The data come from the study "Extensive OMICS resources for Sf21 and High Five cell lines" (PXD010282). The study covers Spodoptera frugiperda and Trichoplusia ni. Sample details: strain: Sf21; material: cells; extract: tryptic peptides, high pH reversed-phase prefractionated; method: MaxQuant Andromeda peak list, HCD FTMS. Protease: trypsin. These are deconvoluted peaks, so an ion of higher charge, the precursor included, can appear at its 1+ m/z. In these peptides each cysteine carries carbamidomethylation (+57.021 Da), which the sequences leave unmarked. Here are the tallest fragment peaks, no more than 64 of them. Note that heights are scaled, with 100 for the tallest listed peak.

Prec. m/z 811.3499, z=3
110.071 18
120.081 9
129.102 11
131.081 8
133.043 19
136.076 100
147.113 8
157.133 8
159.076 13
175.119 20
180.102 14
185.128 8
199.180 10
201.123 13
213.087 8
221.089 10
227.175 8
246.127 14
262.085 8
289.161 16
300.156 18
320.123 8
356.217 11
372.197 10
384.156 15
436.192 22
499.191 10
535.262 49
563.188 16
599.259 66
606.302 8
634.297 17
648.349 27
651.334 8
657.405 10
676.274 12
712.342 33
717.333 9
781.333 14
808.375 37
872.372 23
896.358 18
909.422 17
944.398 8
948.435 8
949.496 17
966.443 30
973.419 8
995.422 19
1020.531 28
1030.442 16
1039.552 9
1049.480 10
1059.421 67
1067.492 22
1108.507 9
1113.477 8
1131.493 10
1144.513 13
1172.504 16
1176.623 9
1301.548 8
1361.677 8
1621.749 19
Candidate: YGYIHM[+15.9949]YDIETGTCIYM[+15.9949]NR - 99%
PTMs: oxidation on M6 and oxidation on M17
Formula: C106H154N26O34S3
Calculated monoisotopic mass: 2431.0283 Da
Mass error: -0.2 ppm
Intensity explained: 72%
Cleavages seen: 16 of 18
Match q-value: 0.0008
Order not shown by the fragments: Y1-G2, I4-H5
Assignments: 110.071 = immonium H; 131.081 = internal TG-CO; 133.043 = immonium C(cam); 136.076 = immonium Y; 159.076 = internal TG; 175.119 = y_1; 221.089 = b_2; 262.085 = internal TC; 289.161 = y_2; 372.197 = y_3-CH4SO; 384.156 = b_3; 436.192 = y_3; 535.262 = y_4-CH4SO; 563.188 = internal HM[+15.9949]YD; 599.259 = y_4; 606.302 = a_5; 634.297 = b_5; 648.349 = y_5-CH4SO; 712.342 = y_5; 717.333 = b_6-CH4SO; 781.333 = b_6; 808.375 = y_6-CH4SO; 872.372 = y_6; 909.422 = y_7-CH4SO; 944.398 = b_7; 966.443 = y_8-CH4SO; 973.419 = y_7; 995.422 = b_8-CH4SO; 1030.442 = y_8; 1059.421 = b_8; 1067.492 = y_9-CH4SO; 1108.507 = b_9-CH4SO; 1113.477 = y_9-H2O; 1131.493 = y_9; 1144.513 = a_9; 1172.504 = b_9; 1301.548 = b_10